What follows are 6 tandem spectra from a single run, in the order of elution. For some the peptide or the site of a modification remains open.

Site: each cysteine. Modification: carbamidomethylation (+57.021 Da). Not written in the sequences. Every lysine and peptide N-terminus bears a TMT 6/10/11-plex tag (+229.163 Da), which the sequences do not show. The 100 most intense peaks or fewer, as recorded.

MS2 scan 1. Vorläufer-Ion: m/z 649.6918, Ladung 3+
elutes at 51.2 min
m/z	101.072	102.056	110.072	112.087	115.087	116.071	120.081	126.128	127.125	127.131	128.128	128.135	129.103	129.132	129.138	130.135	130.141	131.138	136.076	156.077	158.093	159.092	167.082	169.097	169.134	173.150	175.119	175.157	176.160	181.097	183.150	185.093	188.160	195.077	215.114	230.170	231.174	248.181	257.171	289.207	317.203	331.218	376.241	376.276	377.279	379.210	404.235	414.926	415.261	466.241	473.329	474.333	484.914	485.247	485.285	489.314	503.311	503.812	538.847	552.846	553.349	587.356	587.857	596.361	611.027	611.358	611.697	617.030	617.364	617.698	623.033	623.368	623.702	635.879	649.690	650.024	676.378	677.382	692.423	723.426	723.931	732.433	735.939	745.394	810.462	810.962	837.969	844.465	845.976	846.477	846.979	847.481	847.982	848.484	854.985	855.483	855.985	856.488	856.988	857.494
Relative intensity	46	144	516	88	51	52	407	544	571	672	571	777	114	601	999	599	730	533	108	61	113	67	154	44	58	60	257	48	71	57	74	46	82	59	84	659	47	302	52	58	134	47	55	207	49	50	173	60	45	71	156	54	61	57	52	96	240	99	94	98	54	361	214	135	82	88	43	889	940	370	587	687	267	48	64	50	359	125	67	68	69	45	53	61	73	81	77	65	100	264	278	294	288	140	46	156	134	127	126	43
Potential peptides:
- SSPFKVS(+79.97)PLSFGR (prob. 99%)
Elemental formula: C81[13C]8H142N19[15N]2O25P; Bonds covered: 8 of 12; Observed mass: 1946.054 Da
Ions assigned: 175.119 (y1), 379.210 (y3), 466.241 (y4), 676.378 (y6), 317.203 (b1), 404.235 (b2), 503.311 (b5++), 552.846 (b6++), 158.093 (y1-NH3), 215.114 (y2-NH3), 745.394 (y7-H3PO4), 844.465 (y8-H3PO4), 723.426 (y11-H3PO4++), 587.356 (b7-H3PO4++), 635.879 (b8-H3PO4++), 692.423 (b9-H3PO4++), 735.939 (b10-H3PO4++), 289.207 (a1), 376.241 (a2), 617.030 (p-H3PO4+++), 649.690 (p+++), 112.087 (immonium R-NH3), 120.081 (immonium F), 230.170 (whole tag), 126.128 (tag reporter), 127.125 (tag reporter), 127.131 (tag reporter), 128.128 (tag reporter), 128.135 (tag reporter), 129.132 (tag reporter), 129.138 (tag reporter), 130.135 (tag reporter), 130.141 (tag reporter), 131.138 (tag reporter), 231.174 (whole tag M+1), 503.812 (b5++ M+1), 553.349 (b6++ M+1), 587.857 (b7-H3PO4++ M+1), 617.364 (p-H3PO4+++ M+1), 617.698 (p-H3PO4+++ M+2), 650.024 (p+++ M+1), 677.382 (y6 M+1), 723.931 (y11-H3PO4++ M+1)

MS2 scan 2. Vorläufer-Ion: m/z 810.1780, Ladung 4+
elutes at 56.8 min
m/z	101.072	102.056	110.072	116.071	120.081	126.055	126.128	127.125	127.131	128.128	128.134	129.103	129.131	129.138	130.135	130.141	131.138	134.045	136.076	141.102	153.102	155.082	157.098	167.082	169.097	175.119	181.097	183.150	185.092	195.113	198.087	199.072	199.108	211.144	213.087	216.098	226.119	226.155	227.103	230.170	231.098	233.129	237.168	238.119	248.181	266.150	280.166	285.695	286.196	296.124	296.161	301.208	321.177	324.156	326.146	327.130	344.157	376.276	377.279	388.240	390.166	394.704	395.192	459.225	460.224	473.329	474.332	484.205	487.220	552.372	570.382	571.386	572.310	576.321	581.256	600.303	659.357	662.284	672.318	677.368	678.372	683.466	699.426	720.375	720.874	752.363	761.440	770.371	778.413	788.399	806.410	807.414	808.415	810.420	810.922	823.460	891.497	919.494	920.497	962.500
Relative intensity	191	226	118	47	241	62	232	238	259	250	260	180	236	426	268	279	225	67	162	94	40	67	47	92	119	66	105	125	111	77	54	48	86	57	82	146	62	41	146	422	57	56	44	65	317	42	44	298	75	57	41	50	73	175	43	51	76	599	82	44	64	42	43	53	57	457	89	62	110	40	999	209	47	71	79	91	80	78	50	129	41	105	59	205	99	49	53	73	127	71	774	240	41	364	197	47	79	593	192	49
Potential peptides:
- ASSTTELPPEYLTS(+79.97)PLSQQSQLPPK (prob. 45%)
- ASSTTELPPEY(+79.97)LTSPLSQQSQLPPK (prob. 25%)
- ASSTTELPPEYLTSPLS(+79.97)QQSQLPPK (prob. 10%)
- ASSTTELPPEYLT(+79.97)SPLSQQSQLPPK (prob. 10%)
The fragments leave the site open.
Observed mass: 3236.683 Da
Ions assigned, assuming the first: 376.276 (y1), 473.329 (y2), 237.168 (y2++), 570.382 (y3), 285.695 (y3++), 683.466 (y4), 301.208 (b1), 388.240 (b2), 576.321 (b4), 677.368 (b5), 806.410 (b6), 919.494 (b7), 552.372 (y3-H2O), 659.357 (b5-H2O), 788.399 (b6-H2O), 778.413 (a6), 891.497 (a7), 183.150 (int(LP-CO)), 195.113 (int(PP)), 198.087 (int(SQ-H2O)), 199.108 (int(PE-CO)), 211.144 (int(LP)), 213.087 (int(TE-H2O)), 216.098 (int(SQ)), 227.103 (int(PE)), 231.098 (int(TE)), 324.156 (int(PPE)), 326.146 (int(SQQ-H2O)), 344.157 (int(SQQ)), 390.166 (int(PEY)), 487.220 (int(PPEY)), 600.303 (int(PPEYL)), 101.072 (immonium Q), 102.056 (immonium E), 136.076 (immonium Y), 230.170 (whole tag), 126.128 (tag reporter), 127.125 (tag reporter), 127.131 (tag reporter), 128.128 (tag reporter), 128.134 (tag reporter), 129.131 (tag reporter), 129.138 (tag reporter), 130.135 (tag reporter), 130.141 (tag reporter), 131.138 (tag reporter), 286.196 (y3++ M+1), 377.279 (y1 M+1), 474.332 (y2 M+1), 571.386 (y3 M+1), 678.372 (b5 M+1), 807.414 (b6 M+1), 808.415 (b6 M+2), 920.497 (b7 M+1)

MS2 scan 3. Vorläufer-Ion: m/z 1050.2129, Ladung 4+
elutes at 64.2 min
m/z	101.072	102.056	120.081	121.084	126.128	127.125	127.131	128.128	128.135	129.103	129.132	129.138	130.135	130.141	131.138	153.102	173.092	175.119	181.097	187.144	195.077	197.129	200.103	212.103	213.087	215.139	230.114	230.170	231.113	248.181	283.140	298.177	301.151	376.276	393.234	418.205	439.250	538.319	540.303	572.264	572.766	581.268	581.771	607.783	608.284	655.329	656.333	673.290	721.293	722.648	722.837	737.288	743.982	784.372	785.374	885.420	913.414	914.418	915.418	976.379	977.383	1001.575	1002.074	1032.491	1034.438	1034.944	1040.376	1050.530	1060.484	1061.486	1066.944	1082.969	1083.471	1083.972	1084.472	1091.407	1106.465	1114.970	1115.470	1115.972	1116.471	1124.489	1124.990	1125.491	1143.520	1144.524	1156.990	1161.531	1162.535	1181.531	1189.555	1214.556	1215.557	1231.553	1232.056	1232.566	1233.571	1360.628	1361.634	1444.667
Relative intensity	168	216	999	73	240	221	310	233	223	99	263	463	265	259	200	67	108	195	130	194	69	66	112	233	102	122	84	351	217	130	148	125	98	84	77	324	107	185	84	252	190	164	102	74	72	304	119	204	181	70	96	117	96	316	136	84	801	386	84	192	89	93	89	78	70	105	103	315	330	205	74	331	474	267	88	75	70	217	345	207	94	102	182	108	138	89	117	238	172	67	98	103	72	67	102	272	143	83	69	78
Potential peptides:
- YFDEEFTAQTITIT(+79.97)PPEKYDDDGM(+15.99)DGMDNER (prob. 75%)
- YFDEEFTAQTIT(+79.97)ITPPEKYDDDGM(+15.99)DGMDNER (prob. 15%)
- YFDEEFTAQT(+79.97)ITITPPEKYDDDGM(+15.99)DGMDNER (prob. 5%)
The fragments leave the site open.
Observed mass: 4196.822 Da
Ions assigned, assuming the first: 175.119 (y1), 418.205 (y3), 721.293 (y6), 1040.376 (y9), 1114.970 (y17++), 393.234 (b1), 540.303 (b2), 655.329 (b3), 784.372 (b4), 913.414 (b5), 1060.484 (b6), 1161.531 (b7), 1232.566 (b8), 1360.628 (b9), 976.379 (y9-CH4SO), 1091.407 (y10-CH4SO), 1082.969 (y17-CH4SO++), 1106.465 (y17-NH3++), 1143.520 (b7-H2O), 1214.556 (b8-H2O), 885.420 (a5), 1032.491 (a6), 283.140 (int(TAQ-H2O)), 301.151 (int(TAQ)), 101.072 (immonium Q), 102.056 (immonium E), 120.081 (immonium F), 230.170 (whole tag), 126.128 (tag reporter), 127.125 (tag reporter), 127.131 (tag reporter), 128.128 (tag reporter), 128.135 (tag reporter), 129.132 (tag reporter), 129.138 (tag reporter), 130.135 (tag reporter), 130.141 (tag reporter), 131.138 (tag reporter), 121.084 (immonium F M+1), 656.333 (b3 M+1), 785.374 (b4 M+1), 914.418 (b5 M+1), 915.418 (b5 M+2), 977.383 (y9-CH4SO M+1), 1061.486 (b6 M+1), 1083.471 (y17-CH4SO++ M+1), 1083.972 (y17-CH4SO++ M+2), 1084.472 (y17-CH4SO++ M+3), 1115.470 (y17++ M+1), 1115.972 (y17++ M+2), 1116.471 (y17++ M+3), 1144.524 (b7-H2O M+1), 1162.535 (b7 M+1), 1215.557 (b8-H2O M+1), 1233.571 (b8 M+1), 1361.634 (b9 M+1)

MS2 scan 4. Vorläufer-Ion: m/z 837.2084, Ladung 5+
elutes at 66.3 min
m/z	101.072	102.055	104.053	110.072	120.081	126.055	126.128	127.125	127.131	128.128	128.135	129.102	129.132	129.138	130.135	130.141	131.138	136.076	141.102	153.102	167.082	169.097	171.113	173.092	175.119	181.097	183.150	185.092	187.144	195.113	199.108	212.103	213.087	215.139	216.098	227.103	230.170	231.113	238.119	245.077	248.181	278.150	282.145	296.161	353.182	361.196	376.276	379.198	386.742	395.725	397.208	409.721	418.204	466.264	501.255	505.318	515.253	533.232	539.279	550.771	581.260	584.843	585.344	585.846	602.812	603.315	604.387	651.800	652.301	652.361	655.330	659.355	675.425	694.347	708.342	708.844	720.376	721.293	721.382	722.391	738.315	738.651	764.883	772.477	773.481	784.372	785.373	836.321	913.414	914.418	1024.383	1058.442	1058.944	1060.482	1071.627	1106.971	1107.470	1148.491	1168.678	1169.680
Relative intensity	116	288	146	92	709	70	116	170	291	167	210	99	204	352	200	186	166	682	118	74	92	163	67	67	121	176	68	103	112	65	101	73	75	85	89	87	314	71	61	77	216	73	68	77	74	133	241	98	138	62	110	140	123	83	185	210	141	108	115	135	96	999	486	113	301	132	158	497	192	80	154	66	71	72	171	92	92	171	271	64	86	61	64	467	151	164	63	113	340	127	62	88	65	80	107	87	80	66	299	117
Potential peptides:
- GHDLS(+79.97)PLASDILTNTSGSMDEGDDYLPPTTPAVEK (prob. 99%)
Elemental formula: C171[13C]8H284N41[15N]2O67PS; Bonds covered: 14 of 34; Observed mass: 4181.006 Da
Ions assigned: 376.276 (y1), 505.318 (y2), 604.387 (y3), 675.425 (y4), 772.477 (y5), 386.742 (y5++), 1071.627 (y8), 1168.678 (y9), 584.843 (y9++), 539.279 (b3), 652.361 (b4), 515.253 (b7++), 550.771 (b8++), 651.800 (b10++), 708.342 (b11++), 764.883 (b12++), 721.382 (b5-H3PO4), 361.196 (b5-H3PO4++), 409.721 (b6-H3PO4++), 466.264 (b7-H3PO4++), 602.812 (b10-H3PO4++), 659.355 (b11-H3PO4++), 141.102 (int(PA-CO)), 169.097 (int(PA)), 171.113 (int(AV)), 181.097 (int(PT-H2O)), 187.144 (int(LT-CO)), 195.113 (int(PP)), 199.108 (int(PT)), 215.139 (int(LT)), 216.098 (int(TN)), 245.077 (int(DE)), 278.150 (int(PPT-H2O)), 296.161 (int(PPT)), 397.208 (int(PPTT)), 102.055 (immonium E), 104.053 (immonium M), 110.072 (immonium H), 136.076 (immonium Y), 230.170 (whole tag), 126.128 (tag reporter), 127.125 (tag reporter), 127.131 (tag reporter), 128.128 (tag reporter), 128.135 (tag reporter), 129.132 (tag reporter), 129.138 (tag reporter), 130.135 (tag reporter), 130.141 (tag reporter), 131.138 (tag reporter), 585.344 (y9++ M+1), 585.846 (y9++ M+2), 603.315 (b10-H3PO4++ M+1), 652.301 (b10++ M+1), 708.844 (b11++ M+1), 722.391 (b5-H3PO4 M+1), 773.481 (y5 M+1), 1169.680 (y9 M+1)

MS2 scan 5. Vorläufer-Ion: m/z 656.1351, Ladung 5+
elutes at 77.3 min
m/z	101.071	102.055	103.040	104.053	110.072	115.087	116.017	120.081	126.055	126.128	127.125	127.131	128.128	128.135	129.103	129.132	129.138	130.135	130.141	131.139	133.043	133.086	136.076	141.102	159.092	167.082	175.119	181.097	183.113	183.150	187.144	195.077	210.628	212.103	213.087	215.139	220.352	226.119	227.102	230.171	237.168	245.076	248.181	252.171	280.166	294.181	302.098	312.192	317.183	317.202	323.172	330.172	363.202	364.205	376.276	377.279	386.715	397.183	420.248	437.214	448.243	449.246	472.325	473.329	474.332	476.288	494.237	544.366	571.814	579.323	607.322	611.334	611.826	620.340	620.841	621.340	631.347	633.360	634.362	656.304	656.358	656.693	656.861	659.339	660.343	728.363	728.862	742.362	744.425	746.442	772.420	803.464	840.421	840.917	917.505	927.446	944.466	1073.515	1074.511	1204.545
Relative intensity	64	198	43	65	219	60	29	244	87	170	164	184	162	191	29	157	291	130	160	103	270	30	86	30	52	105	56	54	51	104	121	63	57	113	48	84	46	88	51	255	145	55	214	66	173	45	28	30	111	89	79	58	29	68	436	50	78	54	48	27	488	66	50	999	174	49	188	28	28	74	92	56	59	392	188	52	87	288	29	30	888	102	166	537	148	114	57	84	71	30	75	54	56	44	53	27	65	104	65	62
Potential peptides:
- SMPNLGDEMLS(+79.97)PITLEPPQNGLCPK (prob. 95%)
Elemental formula: C133[13C]8H233N32[15N]2O46PS3; Bonds covered: 15 of 24; Observed mass: 3275.639 Da
Ions assigned: 376.276 (y1), 473.329 (y2), 237.168 (y2++), 633.360 (y3), 317.183 (y3++), 746.442 (y4), 803.464 (y5), 917.505 (y6), 571.814 (y8++), 620.340 (y9++), 317.202 (b1), 448.243 (b2), 659.339 (b4), 772.420 (b5), 944.466 (b7), 1073.515 (b8), 1204.545 (b9), 611.826 (y9-NH3++), 927.446 (b7-NH3), 420.248 (a2), 631.347 (a4), 744.425 (a5), 187.144 (int(IT-CO)), 212.103 (int(PN)), 215.139 (int(IT)), 226.119 (int(PQ)), 227.102 (int(EP)), 245.076 (int(DE)), 294.181 (int(PIT-H2O)), 302.098 (int(GDE)), 312.192 (int(PIT)), 323.172 (int(PPQ)), 397.183 (int(PQNG)), 437.214 (int(PPQN)), 494.237 (int(PPQNG)), 607.322 (int(PPQNGL)), 101.071 (immonium Q), 102.055 (immonium E), 104.053 (immonium M), 133.043 (immonium C(cam)), 230.171 (whole tag), 126.128 (tag reporter), 127.125 (tag reporter), 127.131 (tag reporter), 128.128 (tag reporter), 128.135 (tag reporter), 129.132 (tag reporter), 129.138 (tag reporter), 130.135 (tag reporter), 130.141 (tag reporter), 131.139 (tag reporter), 377.279 (y1 M+1), 449.246 (b2 M+1), 474.332 (y2 M+1), 620.841 (y9++ M+1), 621.340 (y9++ M+2), 634.362 (y3 M+1), 660.343 (b4 M+1), 1074.511 (b8 M+1)

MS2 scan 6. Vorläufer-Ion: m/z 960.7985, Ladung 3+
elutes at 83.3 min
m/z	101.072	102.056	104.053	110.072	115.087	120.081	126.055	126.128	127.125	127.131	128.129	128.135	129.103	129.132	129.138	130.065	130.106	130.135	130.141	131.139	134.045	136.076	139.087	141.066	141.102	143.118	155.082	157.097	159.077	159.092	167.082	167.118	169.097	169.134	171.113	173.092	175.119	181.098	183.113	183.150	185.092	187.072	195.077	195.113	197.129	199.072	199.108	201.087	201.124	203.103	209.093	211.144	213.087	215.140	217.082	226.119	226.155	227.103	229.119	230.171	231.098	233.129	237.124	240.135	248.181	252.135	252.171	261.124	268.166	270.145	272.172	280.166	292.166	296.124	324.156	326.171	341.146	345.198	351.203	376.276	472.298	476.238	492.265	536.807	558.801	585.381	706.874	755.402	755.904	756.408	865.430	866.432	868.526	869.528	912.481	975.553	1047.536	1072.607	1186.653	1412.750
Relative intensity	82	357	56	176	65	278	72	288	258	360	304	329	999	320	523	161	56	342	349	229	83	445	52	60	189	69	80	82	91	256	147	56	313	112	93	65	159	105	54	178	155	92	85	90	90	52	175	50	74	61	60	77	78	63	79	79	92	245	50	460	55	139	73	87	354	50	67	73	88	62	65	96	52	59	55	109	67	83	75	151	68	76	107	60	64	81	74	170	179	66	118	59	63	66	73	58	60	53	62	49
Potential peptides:
- DFPFELS(+79.97)PEPPEGGPPGPWILHR (prob. 90%)
Elemental formula: C130[13C]4H192N30[15N]O38P; Bonds covered: 9 of 22; Observed mass: 2879.374 Da
Ions assigned: 175.119 (y1), 975.553 (y8), 1072.607 (y9), 536.807 (y9++), 1186.653 (y11), 1412.750 (y13), 706.874 (y13++), 755.402 (y14++), 345.198 (b1), 492.265 (b2), 865.430 (b5), 1047.536 (b7-H3PO4), 102.056 (immonium E), 110.072 (immonium H), 120.081 (immonium F), 159.092 (immonium W), 230.171 (whole tag), 126.128 (tag reporter), 127.125 (tag reporter), 127.131 (tag reporter), 128.129 (tag reporter), 128.135 (tag reporter), 129.132 (tag reporter), 129.138 (tag reporter), 130.135 (tag reporter), 130.141 (tag reporter), 131.139 (tag reporter), 755.904 (y14++ M+1), 756.408 (y14++ M+2), 866.432 (b5 M+1)

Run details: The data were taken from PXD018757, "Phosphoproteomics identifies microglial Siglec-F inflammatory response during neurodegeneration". The sample is from Mus musculus. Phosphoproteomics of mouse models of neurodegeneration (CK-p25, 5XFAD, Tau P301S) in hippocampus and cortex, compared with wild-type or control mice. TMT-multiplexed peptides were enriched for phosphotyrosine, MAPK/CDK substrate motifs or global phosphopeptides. Sample details: method: TMT labelled, phosphopeptide enrichment, LC-MS/MS. Protease: trypsin. Fragmentation type: HCD.